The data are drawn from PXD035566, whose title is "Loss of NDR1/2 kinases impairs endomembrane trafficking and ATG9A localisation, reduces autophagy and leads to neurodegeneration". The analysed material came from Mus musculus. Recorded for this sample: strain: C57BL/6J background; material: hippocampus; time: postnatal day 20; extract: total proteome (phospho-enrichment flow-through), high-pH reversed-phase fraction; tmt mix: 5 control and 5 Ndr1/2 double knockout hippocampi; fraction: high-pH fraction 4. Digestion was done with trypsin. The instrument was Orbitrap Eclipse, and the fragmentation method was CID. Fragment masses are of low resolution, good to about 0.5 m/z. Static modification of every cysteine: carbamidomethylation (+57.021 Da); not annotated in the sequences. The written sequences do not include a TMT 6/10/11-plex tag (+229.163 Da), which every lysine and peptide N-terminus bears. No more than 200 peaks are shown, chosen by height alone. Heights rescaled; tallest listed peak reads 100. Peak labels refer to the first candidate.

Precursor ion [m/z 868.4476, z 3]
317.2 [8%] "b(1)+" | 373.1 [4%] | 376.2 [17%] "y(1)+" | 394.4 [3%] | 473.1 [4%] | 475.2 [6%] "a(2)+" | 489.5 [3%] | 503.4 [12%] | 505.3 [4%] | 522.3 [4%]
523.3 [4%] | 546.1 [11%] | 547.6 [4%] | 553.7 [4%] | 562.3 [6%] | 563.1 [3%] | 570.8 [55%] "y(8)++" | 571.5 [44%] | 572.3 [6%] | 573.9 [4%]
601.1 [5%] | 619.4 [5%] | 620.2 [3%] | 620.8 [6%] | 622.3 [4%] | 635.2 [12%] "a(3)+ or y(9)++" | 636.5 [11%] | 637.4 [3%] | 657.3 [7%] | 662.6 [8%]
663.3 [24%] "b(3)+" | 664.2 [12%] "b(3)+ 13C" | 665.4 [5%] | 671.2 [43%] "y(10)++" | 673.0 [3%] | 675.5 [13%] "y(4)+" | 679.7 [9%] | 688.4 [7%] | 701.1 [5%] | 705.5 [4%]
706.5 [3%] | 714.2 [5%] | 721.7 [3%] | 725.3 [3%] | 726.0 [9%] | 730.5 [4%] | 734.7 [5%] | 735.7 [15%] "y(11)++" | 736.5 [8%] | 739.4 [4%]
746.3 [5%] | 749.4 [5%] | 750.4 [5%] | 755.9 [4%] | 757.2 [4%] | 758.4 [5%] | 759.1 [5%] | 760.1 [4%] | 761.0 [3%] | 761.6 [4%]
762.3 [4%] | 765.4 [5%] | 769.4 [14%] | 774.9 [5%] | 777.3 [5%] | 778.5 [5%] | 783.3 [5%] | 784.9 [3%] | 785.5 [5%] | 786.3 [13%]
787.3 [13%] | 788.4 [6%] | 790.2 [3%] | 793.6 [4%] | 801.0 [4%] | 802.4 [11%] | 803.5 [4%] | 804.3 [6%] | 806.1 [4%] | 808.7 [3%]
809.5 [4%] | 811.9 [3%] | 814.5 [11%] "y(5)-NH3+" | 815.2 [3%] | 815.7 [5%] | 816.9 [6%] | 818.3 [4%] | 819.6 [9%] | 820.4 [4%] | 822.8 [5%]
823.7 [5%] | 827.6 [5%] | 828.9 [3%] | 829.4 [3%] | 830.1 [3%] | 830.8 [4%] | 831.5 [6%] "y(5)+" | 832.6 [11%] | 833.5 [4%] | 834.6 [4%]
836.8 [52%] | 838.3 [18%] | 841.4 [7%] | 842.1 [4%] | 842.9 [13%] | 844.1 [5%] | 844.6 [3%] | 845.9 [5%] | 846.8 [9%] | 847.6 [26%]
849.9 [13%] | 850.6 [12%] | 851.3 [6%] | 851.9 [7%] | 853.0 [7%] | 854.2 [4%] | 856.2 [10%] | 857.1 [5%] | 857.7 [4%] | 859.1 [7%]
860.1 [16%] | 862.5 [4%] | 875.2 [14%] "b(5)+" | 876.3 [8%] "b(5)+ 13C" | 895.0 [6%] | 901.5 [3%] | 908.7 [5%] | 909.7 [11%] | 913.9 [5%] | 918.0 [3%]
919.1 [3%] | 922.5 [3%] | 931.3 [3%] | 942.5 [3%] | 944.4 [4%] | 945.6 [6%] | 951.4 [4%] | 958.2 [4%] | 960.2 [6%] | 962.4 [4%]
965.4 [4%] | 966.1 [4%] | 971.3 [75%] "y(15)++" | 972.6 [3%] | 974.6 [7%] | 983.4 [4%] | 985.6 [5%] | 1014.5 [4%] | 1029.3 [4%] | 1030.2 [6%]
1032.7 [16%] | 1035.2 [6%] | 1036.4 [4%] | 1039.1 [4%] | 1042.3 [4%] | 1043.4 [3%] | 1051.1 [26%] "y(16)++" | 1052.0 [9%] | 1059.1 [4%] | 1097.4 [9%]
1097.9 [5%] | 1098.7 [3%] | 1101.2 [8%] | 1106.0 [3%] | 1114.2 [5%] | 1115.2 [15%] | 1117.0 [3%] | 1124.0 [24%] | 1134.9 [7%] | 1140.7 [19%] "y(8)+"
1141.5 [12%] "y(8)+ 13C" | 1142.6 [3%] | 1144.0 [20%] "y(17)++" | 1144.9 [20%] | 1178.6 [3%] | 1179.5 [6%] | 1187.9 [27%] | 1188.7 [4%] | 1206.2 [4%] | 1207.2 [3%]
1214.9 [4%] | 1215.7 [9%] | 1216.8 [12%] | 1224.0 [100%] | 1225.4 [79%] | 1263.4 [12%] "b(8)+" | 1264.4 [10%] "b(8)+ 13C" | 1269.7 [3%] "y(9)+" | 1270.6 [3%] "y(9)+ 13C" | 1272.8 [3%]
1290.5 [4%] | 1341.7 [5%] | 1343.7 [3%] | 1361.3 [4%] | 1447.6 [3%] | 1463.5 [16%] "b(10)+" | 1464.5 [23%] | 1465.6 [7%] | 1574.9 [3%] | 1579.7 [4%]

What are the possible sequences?
SWCPDCVEAEPVIREGLK
Probability: 0.99

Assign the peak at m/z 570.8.
At m/z 570.8 the ion is y(8)++, which denotes the last 8 residues (PVIREGLK), charge 2+.

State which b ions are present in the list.
b1, b3, b5, b8 and b10.